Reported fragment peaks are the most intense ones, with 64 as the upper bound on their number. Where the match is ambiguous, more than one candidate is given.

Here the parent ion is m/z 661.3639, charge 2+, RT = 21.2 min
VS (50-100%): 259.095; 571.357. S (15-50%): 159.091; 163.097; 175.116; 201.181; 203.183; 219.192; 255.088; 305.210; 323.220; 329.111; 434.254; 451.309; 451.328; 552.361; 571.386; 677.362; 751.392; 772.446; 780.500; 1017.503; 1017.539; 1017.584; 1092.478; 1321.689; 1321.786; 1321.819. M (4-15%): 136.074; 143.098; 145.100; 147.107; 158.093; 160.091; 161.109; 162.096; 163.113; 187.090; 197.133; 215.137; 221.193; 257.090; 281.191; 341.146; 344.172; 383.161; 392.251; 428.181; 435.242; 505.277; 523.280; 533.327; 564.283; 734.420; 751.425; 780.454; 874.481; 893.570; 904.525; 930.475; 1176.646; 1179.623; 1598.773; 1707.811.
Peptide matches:
1) [iTRAQ8plex]-SMLDPVLSR [98%]
Modified residues: an iTRAQ 8-plex tag on the N-terminus
Intensity explained: 18%
Protein's organism: Arachis hypogaea
Precursor neutral mass: 1320.713 Da
Ions assigned: y1-NH3 (158.093); y1 (175.116); whole tag (305.210); b1 (392.251); b2-H2O (505.277); b2 (523.280); y5 (571.357); b4 (751.392)

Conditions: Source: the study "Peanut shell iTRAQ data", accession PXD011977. Sampled organism(s): Arachis hypogaea. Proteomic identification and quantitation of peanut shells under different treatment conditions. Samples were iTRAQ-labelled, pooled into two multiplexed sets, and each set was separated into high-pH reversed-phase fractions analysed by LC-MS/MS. Sample details: run type: fraction series; material: shell; extract: high-pH reversed-phase peptide fraction; itraq channels: mixed treatment conditions. Protein cleavage by trypsin. The spectra were recorded on TripleTOF 5600.